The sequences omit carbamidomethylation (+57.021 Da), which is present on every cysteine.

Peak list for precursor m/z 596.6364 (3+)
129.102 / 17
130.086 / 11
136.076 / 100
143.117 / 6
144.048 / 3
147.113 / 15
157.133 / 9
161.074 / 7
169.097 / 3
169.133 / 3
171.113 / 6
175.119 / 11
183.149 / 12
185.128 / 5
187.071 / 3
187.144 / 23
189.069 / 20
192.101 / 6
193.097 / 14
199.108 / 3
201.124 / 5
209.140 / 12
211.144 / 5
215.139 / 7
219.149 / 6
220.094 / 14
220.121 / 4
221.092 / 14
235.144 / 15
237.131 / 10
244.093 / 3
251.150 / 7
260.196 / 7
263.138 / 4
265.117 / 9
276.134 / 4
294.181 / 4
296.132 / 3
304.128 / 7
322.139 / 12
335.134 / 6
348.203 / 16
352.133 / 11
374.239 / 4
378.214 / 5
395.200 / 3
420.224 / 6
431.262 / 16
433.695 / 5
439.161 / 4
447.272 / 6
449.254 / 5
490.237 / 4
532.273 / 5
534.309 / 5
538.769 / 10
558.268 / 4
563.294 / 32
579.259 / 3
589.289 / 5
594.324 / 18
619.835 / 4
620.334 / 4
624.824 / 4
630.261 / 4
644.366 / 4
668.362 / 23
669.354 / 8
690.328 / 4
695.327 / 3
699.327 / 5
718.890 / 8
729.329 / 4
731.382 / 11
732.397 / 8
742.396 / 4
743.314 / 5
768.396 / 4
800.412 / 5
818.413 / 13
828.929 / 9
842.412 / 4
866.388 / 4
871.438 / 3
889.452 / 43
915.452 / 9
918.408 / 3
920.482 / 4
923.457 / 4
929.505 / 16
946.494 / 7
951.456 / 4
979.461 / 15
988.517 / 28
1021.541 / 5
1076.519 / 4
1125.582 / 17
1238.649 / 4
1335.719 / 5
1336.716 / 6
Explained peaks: 147.113 y1 | 260.196 y2 | 374.239 y3 | 431.262 y4 | 594.324 y5 | 731.382 y6 | 818.413 y7 | 889.452 y8 | 988.517 y9 | 1125.582 y10 | 563.294 y10 2+ | 619.835 y11 2+ | 1335.719 y12 | 668.362 y12 2+ | 718.890 y13 2+ | 800.412 y14 2+ | 828.929 y15 2+ | 189.069 b2 | 352.133 b3 | 129.102 y1-H2O | 130.086 y1-NH3 | 871.438 y8-H2O | 161.074 a2 | 143.117 internal VA-CO | 171.113 internal VA | 183.149 internal PL-CO | 193.097 internal GY-CO | 199.108 internal TP | 211.144 internal PL | 221.092 internal GY | 251.150 internal LH | 265.117 internal YT | 304.128 internal GYT-H2O | 322.139 internal GYT | 335.134 internal YGN | 348.203 internal PLH | 395.200 internal HVAS | 447.272 internal PLHV | 136.076 Y immonium | 620.334 y11 2+ isotope | 1336.716 y12 isotope
Assignment: MGYTPLHVASHYGNIK [secure, 99%]
Modifications: none; Molecular formula: C81H122N22O22S; Share of listed intensity explained: 61%; Cleavages seen: 15 of 15; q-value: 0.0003; Order taken from the database: none

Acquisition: Proteolytic enzyme: trypsin. The spectra come from Q Exactive HF, and fragmentation was by HCD.